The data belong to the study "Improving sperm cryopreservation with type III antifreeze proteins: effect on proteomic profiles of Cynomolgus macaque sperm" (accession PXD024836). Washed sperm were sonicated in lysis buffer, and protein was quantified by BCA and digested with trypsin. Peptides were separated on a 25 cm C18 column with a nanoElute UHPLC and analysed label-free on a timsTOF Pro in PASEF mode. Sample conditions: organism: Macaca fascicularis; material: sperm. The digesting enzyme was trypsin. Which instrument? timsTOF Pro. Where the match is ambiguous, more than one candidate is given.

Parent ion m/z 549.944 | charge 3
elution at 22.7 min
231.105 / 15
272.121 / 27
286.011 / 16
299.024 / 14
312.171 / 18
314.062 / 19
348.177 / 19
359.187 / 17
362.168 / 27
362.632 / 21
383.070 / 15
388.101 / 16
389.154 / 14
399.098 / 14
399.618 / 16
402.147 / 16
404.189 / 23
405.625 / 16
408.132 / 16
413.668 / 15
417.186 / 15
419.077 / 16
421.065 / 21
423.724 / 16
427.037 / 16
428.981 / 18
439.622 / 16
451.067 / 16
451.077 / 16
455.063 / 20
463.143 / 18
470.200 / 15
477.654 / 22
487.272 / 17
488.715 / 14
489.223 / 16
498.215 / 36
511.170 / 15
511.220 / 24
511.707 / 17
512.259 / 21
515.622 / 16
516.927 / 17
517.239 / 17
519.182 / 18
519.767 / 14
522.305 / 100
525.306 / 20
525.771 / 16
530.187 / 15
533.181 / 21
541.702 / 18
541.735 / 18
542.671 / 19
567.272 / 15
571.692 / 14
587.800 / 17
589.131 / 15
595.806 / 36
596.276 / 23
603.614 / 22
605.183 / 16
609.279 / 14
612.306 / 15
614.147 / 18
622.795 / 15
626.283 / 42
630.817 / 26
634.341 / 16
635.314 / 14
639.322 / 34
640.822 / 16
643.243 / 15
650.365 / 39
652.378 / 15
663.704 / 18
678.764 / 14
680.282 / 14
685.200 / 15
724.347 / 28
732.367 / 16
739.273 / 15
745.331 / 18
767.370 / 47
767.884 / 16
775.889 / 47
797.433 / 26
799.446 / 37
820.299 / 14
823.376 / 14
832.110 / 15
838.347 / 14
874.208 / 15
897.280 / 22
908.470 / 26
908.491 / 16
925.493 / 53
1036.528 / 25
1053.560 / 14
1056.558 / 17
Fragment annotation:
312.171  y(2)
522.305  y(4)
650.365  y(5)
797.433  y(6)
925.493  y(7)
1053.560  y(8)
595.806  y(9)++
639.322  y(10)++
732.367  y(12)++
775.889  y(13)++
272.121  b(3)
362.168  b(7)++
908.470  y(7)-NH3
1036.528  y(8)-NH3
630.817  y(10)-NH3++
767.370  y(13)-NH3++
404.189  int(QQF)
Peptide: PSSVSHQQFQPLHR
How sure: almost certain, 99%
Alternative assignments: n/a
PTMs: none
Molecular formula: C72H110N24O21
Calculated monoisotopic mass: 1646.8277 Da
Bond coverage: 11 of 13
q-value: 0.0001
Precursor neutral mass: 1646.810 Da
Specificity: one end was not made by the enzyme
Order not shown by the fragments: P11-L12, H13-R14